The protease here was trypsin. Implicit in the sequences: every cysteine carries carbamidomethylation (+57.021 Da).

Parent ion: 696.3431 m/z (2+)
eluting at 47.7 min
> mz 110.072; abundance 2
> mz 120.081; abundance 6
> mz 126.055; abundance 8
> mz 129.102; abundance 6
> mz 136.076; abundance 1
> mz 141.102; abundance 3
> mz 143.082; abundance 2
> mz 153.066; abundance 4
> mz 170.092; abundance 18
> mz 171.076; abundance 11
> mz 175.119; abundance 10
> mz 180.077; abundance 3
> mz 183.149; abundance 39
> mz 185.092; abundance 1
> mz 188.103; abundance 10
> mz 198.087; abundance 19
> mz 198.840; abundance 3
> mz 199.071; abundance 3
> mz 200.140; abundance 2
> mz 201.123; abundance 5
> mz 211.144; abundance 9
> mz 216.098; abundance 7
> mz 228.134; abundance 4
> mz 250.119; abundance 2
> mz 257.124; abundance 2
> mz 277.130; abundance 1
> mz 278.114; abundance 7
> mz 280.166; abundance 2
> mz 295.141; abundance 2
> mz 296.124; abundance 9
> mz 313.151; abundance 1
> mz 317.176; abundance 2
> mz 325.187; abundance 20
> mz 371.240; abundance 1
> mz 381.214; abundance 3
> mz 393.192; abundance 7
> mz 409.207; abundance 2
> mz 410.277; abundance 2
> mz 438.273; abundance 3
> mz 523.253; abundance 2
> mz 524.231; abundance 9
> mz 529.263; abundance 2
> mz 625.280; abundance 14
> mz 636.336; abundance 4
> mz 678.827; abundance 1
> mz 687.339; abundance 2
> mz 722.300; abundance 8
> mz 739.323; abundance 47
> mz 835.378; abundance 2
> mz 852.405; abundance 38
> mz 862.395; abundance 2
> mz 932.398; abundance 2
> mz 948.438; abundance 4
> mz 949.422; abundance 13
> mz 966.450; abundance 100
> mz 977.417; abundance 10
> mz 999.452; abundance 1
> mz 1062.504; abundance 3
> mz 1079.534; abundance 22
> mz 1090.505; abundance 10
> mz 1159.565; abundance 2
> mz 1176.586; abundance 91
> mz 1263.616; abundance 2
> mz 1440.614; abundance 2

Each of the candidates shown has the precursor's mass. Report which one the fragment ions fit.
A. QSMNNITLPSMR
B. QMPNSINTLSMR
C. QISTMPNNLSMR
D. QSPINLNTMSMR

D, i.e. QSPINLNTMSMR. b and y ion matches: 5 for A, 3 for B, 3 for C and 12 for D.

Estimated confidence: 99%
Fragment ions: 175.119 y1 | 183.149 internal PI-CO | 185.092 internal SP | 188.103 a2 | 198.087 b2-H2O | 199.071 b2-NH3 | 200.140 internal IN-CO | 211.144 internal PI | 216.098 b2 | 228.134 internal IN | 295.141 b3-H2O | 296.124 b3-NH3 | 313.151 b3 | 325.187 internal PIN | 393.192 y3 | 409.207 b4-NH3 | 438.273 internal PINL | 523.253 b5-NH3 | 524.231 y4 | 625.280 y5 | 636.336 b6-NH3 | 687.339 precursor-H2O²⁺ | 722.300 y6-NH3 | 739.323 y6 | 835.378 y7-NH3 | 852.405 y7 | 948.438 y8-H2O | 949.422 y8-NH3 | 966.450 y8 | 1062.504 y9-NH3 | 1079.534 y9 | 1159.565 y10-NH3 | 1176.586 y10 | 1263.616 y11